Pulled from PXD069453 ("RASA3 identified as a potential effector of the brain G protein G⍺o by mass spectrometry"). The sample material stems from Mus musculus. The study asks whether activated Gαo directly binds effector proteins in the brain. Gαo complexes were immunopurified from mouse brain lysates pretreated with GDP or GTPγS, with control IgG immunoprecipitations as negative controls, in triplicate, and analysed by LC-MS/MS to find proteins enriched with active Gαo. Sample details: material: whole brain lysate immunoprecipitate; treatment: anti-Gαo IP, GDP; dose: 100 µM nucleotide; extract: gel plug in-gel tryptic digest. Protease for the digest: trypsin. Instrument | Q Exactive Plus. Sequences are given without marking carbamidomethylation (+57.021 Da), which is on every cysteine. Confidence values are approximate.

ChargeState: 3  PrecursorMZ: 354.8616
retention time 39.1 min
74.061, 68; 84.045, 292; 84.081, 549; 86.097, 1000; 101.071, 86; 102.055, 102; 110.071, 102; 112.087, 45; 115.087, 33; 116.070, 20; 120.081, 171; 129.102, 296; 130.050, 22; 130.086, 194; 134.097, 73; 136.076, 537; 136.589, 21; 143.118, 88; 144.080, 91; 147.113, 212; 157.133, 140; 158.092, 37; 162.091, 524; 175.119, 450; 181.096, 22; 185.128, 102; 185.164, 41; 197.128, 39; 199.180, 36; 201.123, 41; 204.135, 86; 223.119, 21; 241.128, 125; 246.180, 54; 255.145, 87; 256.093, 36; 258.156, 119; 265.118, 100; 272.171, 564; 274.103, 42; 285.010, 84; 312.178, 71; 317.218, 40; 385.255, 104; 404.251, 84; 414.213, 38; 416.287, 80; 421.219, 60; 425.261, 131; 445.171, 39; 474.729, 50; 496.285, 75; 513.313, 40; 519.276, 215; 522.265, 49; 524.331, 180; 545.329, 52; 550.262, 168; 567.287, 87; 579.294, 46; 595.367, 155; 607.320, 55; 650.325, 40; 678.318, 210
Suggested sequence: TRYEQLPR
Confidence: secure
Other possibilities: none close
PTMs: none
Formula: C46H75N15O14
Precursor error: +1.1 ppm
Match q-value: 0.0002
Protein match: Tight junction protein 1 (Tjp1, P39447)
Location: 1143-1150
Assignments: {"y1": 175.119, "y2": 272.171, "y2^2+": 136.589, "y3": 385.255, "y4": 513.313, "b2": 258.156, "b3": 421.219, "b4": 550.262, "b5": 678.318, "y1-NH3": 158.092, "y2-NH3": 255.145, "y4-NH3": 496.285, "b2-NH3": 241.128, "a1": 74.061, "a4": 522.265, "a5": 650.325, "imm. E-H2O": 84.045, "imm. L/I": 86.097, "imm. Q": 101.071, "imm. E": 102.055, "imm. R-NH3": 112.087, "imm. Y": 136.076}